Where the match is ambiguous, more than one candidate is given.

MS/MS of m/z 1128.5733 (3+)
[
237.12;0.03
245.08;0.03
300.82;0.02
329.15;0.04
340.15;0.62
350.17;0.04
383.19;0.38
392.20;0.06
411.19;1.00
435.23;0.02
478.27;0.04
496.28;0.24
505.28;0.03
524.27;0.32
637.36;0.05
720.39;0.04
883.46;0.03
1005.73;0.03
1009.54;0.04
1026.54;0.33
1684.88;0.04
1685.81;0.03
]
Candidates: {"(-17.03)-QLDAIITYAEQLDELDTTNVKPTSHVLNMK": "90%"}
Monoisotopic mass: 3382.6966 Da
Share of listed intensity explained: 93%
Cleavages seen: 8 of 29
Source protein: Aspartyl/glutamyl-tRNA(Asn/Gln) amidotransferase subunit C (gatC, A0A0B6AH07)
Location: 31-60
Protein's organism: Priestia megaterium
Residues the ladder does not order: Q1-D3, T7-L15, D16-K21, P22-V26, N28-K30
Marked peaks:
[
237.12;0.03 [unknown]
245.08;0.03 [DE internal]
300.82;0.02 [unknown]
329.15;0.04 [AEQ internal]
340.15;0.62 [b3+]
350.17;0.04 [unknown]
383.19;0.38 [a4+]
392.20;0.06 [y3+]
411.19;1.00 [b4+]
435.23;0.02 [unknown]
478.27;0.04 [unknown]
496.28;0.24 [a5+]
505.28;0.03 [y4+]
524.27;0.32 [b5+]
637.36;0.05 [b6+]
720.39;0.04 [b7-H2O+]
883.46;0.03 [b8-H2O+]
1005.73;0.03 [unknown]
1009.54;0.04 [unknown]
1026.54;0.33 [y9+]
1684.88;0.04 [y15+]
1685.81;0.03 [unknown]
]

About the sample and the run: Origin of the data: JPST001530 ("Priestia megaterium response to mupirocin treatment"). Organism of origin: Priestia megaterium NBRC 15308 = ATCC 14581. Proteolysis: trypsin. Acquired on Q Exactive.